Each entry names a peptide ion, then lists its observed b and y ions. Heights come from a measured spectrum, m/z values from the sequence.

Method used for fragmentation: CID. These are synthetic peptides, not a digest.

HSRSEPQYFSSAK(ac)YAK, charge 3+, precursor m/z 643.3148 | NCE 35
218.1499 30 y2
225.0982 20 b2
234.6193 30 b4^2
299.1406 60 b5^2
311.6816 30 y5^2
347.6670 60 b6^2
355.1976 10 y6^2
381.1993 100 b3
398.7136 40 y7^2
411.6963 719 b7^2
468.2314 20 b4
472.2478 50 y8^2
493.2279 999 b8^2
551.3188 120 y4
553.7795 80 y9^2
566.7621 749 b9^2
597.2739 240 b5
610.2782 170 b10^2
622.3559 180 y5
653.7942 30 b11^2
666.3351 230 y11^2
689.3127 70 b12^2
694.3267 30 b6
709.3879 380 y6
774.3655 220 b13^2
796.4199 889 y7
822.3853 280 b7
852.4230 70 y14^2
855.8972 190 b14^2
891.4157 260 b15^2
895.9390 360 y15^2
943.4883 689 y8
985.4486 150 b8
1106.5516 260 y9
1132.5171 20 b9
1234.6102 10 y10
1331.6631 20 y11

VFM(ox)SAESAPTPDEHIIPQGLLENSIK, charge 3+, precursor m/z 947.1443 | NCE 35
295.6609 20 y5^2
394.1795 30 b3
408.7449 10 y7^2
437.2556 20 y8^2
461.2718 40 y4
481.2115 20 b4
501.2849 20 y9^2
549.8113 90 y10^2
552.2487 100 b5
590.3144 20 y5
662.8954 40 y12^2
681.2913 130 b6
703.3985 80 y6
731.4248 40 y13^2
758.3246 90 b14^2
768.3232 140 b7
795.9461 260 y14^2
814.8667 90 b15^2
816.4825 50 y7
839.3604 410 b8
853.4596 90 y15^2
871.4087 340 b16^2
873.5040 110 y8
901.9860 250 y16^2
919.9351 210 b17^2
936.4131 60 b9
952.5098 30 y17^2
983.9644 20 b18^2
1001.0362 999 y18^2
1001.5626 579 y9
1012.4751 60 b19^2
1036.5548 270 y19^2
1037.4608 210 b10
1069.0172 20 b20^2
1080.0708 400 y20^2
1098.6154 390 y10
1125.5592 50 b21^2
1134.5135 60 b11
1144.5920 539 y21^2
1180.1106 40 y22^2
1190.0804 70 b22^2
1211.6995 110 y11
1223.6266 300 y23^2
1247.1019 270 b23^2
1249.5405 80 b12
1290.6179 20 b24^2
1297.1443 80 y24^2
1324.7834 20 y12
1347.1600 50 b25^2
1378.5831 10 b13
1461.8424 50 y13
1590.8850 30 y14
1741.8102 30 b16

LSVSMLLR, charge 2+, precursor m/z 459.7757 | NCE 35
175.1190 80 y1
201.1234 380 b2
288.2030 190 y2
300.1918 50 b3
310.1834 20 y5^2
359.7177 240 y6^2
387.2238 160 b4
401.2871 320 y3
403.2336 60 y7^2
518.2643 70 b5
532.3276 290 y4
619.3596 949 y5
631.3484 50 b6
718.4280 999 y6
744.4324 40 b7
805.4600 200 y7

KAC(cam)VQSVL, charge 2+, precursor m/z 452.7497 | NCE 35
132.1019 101 y1
231.1703 38 y2
318.2024 89 y3
337.6682 51 b6^2
360.1700 38 b3
387.2024 683 b7^2
446.2609 51 y4
459.2384 63 b4
545.3293 38 y5
587.2970 190 b5
674.3290 152 b6
705.3600 25 y6
773.3975 999 b7
776.3971 25 y7

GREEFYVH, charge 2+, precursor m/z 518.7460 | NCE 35
156.0768 250 y1
214.1299 10 b2
255.1452 80 y2
343.1725 10 b3
391.6770 20 b6^2
418.2085 30 y3
472.2150 60 b4
565.2769 40 y4
619.2834 60 b5
782.3468 220 b6
823.3621 20 y6
881.4152 999 b7

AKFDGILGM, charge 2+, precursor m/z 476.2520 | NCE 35
150.0583 200 y1
200.1394 110 b2
207.0798 539 y2
320.1638 649 y3
347.2078 50 b3
373.2158 20 b7^2
401.7265 60 b8^2
433.2479 60 y4
440.7335 10 y8^2
462.2347 280 b4
490.2694 110 y5
519.2562 30 b5
605.2963 50 y6
632.3402 959 b6
745.4243 999 b7
752.3647 280 y7
802.4457 380 b8

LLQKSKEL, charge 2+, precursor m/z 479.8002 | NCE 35
227.1754 330 b2
242.1681 50 b4^2
261.1445 40 y2
349.7316 40 b6^2
355.2340 130 b3
366.7162 230 y6^2
389.2395 60 y3
414.2529 709 b7^2
423.2582 999 y7^2
483.3289 40 b4
570.3610 80 b5
604.3665 470 y5
698.4559 290 b6
732.4250 699 y6
827.4985 80 b7
845.5091 130 y7

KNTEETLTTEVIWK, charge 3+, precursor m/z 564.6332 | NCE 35
333.1921 683 y2
352.1665 53 b6^2
388.2211 263 y6^2
408.7085 421 b7^2
438.7449 631 y7^2
446.2762 368 y3
459.2324 841 b8^2
473.2354 105 b4
495.2870 158 y8^2
509.7562 158 b9^2
545.3446 473 y4
574.2775 105 b10^2
602.2780 158 b5
623.8117 579 b11^2
674.3872 526 y5
680.3538 999 b12^2
703.3257 421 b6
725.3772 105 y12^2
773.3934 631 b13^2
775.4349 736 y6
782.3987 53 y13^2
816.4098 473 b7
876.4825 894 y7
917.4575 158 b8

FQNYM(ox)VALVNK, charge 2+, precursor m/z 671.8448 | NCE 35
261.1557 230 y2
272.6763 10 y5^2
276.1343 290 b2
360.2242 240 y3
390.1772 80 b3
473.3082 310 y4
534.2813 40 y9^2
544.3453 260 y5
553.2405 80 b4
643.4138 180 y6
700.2759 70 b5
790.4492 240 y7
799.3444 100 b6
870.3815 150 b7
953.5125 250 y8
983.4655 200 b8
1067.5554 999 y9
1082.5339 310 b9
1196.5769 60 b10

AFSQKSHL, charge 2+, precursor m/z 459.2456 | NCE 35
219.1128 300 b2
269.1608 70 y2
306.1448 80 b3
306.6768 10 y5^2
350.1928 799 y6^2
356.1928 160 y3
393.6983 689 b7^2
423.7271 450 y7^2
434.2034 30 b4
484.2878 170 y4
562.2984 30 b5
612.3464 130 y5
649.3304 60 b6
699.3784 999 y6
786.3893 90 b7

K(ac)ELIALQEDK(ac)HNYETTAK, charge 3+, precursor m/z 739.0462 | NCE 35
300.1554 100 b2
413.2395 180 b3
420.2453 20 y4
484.2766 20 b8^2
526.3235 60 b4
549.2878 10 y5
567.2829 80 y9^2
597.3607 40 b5
624.7964 20 y10^2
626.8428 10 b10^2
689.3177 60 y11^2
695.3723 20 b11^2
710.4447 40 b6
712.3512 20 y6
753.3470 30 y12^2
809.8890 190 y13^2
826.3941 30 y7
833.9254 20 b13^2
838.5033 10 b7
845.4076 669 y14^2
898.4467 20 b14^2
901.9496 569 y15^2
958.4916 999 y16^2
963.4531 30 y8
1023.0129 120 y17^2
1035.0129 40 b17^2
1082.5729 20 b9
1133.5586 10 y9